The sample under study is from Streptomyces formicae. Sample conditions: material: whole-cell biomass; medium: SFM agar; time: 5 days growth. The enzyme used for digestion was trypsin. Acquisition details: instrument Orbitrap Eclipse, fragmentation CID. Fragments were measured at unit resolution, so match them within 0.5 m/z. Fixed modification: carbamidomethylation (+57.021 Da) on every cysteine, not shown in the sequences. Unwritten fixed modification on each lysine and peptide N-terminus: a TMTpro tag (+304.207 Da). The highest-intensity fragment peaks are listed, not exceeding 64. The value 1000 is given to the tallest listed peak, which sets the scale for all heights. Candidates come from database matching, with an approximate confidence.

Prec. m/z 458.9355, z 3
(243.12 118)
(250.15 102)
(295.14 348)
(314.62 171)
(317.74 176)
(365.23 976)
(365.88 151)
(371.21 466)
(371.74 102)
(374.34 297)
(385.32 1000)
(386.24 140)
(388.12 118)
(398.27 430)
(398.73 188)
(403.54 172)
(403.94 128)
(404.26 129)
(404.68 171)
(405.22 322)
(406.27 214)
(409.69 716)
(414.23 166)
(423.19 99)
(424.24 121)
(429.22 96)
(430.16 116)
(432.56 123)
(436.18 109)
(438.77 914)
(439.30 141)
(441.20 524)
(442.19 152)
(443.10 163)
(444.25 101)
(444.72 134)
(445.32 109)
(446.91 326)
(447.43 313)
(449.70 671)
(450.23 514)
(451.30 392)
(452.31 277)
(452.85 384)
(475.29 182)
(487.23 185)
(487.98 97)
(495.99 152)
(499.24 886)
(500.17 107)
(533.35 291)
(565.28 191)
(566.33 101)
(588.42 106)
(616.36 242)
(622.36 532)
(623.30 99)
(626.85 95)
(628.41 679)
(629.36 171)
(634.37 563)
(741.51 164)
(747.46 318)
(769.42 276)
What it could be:
1. DLTLENPIR, probability 0.99
Modifications: only the fixed ones
Molecular formula: C54[13C]7H104N14[15N]2O19
Calculated monoisotopic mass: 1373.7839 Da
Error: +0.5 ppm
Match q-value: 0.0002
Protein match: Pup--protein ligase (pafA, A0ABY3WNA6)
Protein positions: 242-250
Species: Streptomyces formicae
Stretches of unproven order: D1-L2, P7-R9
What each peak is:
y3	385.32
y4	499.24
y4^2+	250.15
y5	628.41
y5^2+	314.62
y6	741.51
y6^2+	371.21
b2	533.35
b3	634.37
b4	747.46
b4^2+	374.34
b5^2+	438.77
b6^2+	495.99
b3-H2O	616.36
b4-H2O^2+	365.23
y3 isotope	386.24
y4 isotope	500.17
y5 isotope	629.36